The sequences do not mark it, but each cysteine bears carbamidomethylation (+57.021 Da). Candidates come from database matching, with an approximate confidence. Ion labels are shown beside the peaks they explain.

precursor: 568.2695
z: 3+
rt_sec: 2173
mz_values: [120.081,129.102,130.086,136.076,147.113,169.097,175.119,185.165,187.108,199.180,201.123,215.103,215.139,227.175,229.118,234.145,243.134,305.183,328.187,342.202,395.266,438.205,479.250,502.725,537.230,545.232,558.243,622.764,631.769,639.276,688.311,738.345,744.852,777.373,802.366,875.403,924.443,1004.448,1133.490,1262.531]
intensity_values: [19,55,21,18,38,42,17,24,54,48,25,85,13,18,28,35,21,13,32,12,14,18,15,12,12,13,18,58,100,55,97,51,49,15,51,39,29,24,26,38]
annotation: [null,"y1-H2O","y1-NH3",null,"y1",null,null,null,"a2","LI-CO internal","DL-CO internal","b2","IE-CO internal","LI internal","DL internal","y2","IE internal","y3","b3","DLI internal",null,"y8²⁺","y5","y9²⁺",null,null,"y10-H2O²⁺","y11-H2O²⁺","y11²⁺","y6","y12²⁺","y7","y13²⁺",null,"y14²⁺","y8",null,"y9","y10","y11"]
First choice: VDLIEEEHVCSSASK
P(correct): 0.99
Chemical formula: C70H115N19O28S | Backbone bonds with an ion: 13 of 14 | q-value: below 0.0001 | Protein match: Complement component c3-1 (C3, F8R8R0) | Neutral mass: 1701.787 Da

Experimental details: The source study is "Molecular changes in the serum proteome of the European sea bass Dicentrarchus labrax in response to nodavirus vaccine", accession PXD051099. The sample was prepared from Dicentrarchus labrax. Sample conditions: material: blood serum. Proteolytic enzyme: trypsin. Instrument | Orbitrap Exploris 480.